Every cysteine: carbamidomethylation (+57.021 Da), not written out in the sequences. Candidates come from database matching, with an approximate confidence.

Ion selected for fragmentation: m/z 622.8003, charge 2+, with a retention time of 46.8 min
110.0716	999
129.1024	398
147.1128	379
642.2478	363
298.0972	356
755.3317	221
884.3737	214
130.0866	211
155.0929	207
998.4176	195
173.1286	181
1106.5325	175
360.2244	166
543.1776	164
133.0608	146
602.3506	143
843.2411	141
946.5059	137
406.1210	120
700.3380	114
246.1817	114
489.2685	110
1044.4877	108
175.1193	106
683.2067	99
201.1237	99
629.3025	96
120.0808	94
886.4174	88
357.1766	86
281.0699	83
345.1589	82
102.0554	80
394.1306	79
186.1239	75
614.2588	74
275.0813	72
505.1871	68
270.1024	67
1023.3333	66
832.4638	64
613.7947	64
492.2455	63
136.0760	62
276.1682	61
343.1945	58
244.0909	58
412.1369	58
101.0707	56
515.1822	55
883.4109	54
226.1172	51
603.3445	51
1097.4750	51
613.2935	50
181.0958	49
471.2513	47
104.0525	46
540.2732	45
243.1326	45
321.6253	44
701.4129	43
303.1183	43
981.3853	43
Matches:
- HCNMVLENVK with an M+1 precursor, 90%
PTMs: only the fixed ones | Calculated monoisotopic mass: 1242.5849 Da | Bond coverage: 9 of 9 | Observed mass: 1243.586 Da (M+1 peak)
Ions assigned: 102.0554 is imm E | 104.0525 is imm M | 110.0716 is imm H | 129.1024 is y1-18 | 130.0866 is y1-17 | 147.1128 is y1 | 243.1326 is int. LE | 244.0909 is int. EN | 246.1817 is y2 | 270.1024 is a2 | 275.0813 is int. CN | 298.0972 is b2 | 321.6253 is b5^2 | 343.1945 is y3-17 | 345.1589 is int. NMV | 357.1766 is int. LEN | 360.2244 is y3 | 394.1306 is b3-18 | 406.1210 is int. CNM | 412.1369 is b3 | 471.2513 is y4-18 | 489.2685 is y4 | 505.1871 is int. CNMV | 515.1822 is a4 | 543.1776 is b4 | 602.3506 is y5 | 613.2935 is parent-18^2 | 613.7947 is parent-17^2 | 642.2478 is b5 | 701.4129 is y6 | 755.3317 is b6 | 832.4638 is y7 | 884.3737 is b7 | 946.5059 is y8 | 981.3853 is b8-17 | 998.4176 is b8 | 1097.4750 is b9 | 1106.5325 is y9
Probable second peptide in the scan: SLGTWAHSETR (2+, m/z 622.80): 175.1193 is y1 | 201.1237 is b2 | 276.1682 is y2 | 629.3025 is y5 | 700.3380 is y6 | 886.4174 is y7 | 1044.4877 is y9

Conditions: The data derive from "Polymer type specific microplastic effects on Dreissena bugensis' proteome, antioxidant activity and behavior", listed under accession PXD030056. In terms of species, the sample is from Dreissena rostriformis bugensis. Conditions of this sample: material: digestive gland. Peptides were produced with trypsin as the protease. Mass spectrometer used: Q Exactive HF-X.